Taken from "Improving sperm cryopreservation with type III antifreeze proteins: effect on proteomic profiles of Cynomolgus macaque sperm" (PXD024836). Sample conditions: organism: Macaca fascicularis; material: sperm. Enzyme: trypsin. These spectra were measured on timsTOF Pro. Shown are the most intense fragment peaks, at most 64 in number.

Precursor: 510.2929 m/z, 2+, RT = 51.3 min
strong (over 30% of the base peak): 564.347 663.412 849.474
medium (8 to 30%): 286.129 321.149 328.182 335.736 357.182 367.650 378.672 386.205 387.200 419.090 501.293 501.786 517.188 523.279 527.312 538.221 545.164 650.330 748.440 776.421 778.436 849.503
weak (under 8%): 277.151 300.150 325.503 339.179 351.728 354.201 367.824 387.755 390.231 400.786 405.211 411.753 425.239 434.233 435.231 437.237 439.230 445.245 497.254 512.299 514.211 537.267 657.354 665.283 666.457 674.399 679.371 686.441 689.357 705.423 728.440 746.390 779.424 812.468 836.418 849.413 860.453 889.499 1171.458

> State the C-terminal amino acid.
R, arginine.

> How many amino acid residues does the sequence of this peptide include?
A total of 9 residues.

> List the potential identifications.
  GIADVLLYR [confident]

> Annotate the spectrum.
ion	m/z
internal-LY	277.151
internal-IAD	300.150
y2-NH3+	321.149
internal-DVL	328.182
y7++	425.239
y3-NH3+	434.233
parent-H2O++	501.293
parent-NH3++	501.786
y4+	564.347
y5+	663.412
y6+	778.436
y7+	849.474

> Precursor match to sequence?
The expected m/z is 510.2978, making the error -9.7 ppm.

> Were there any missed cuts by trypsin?
Zero.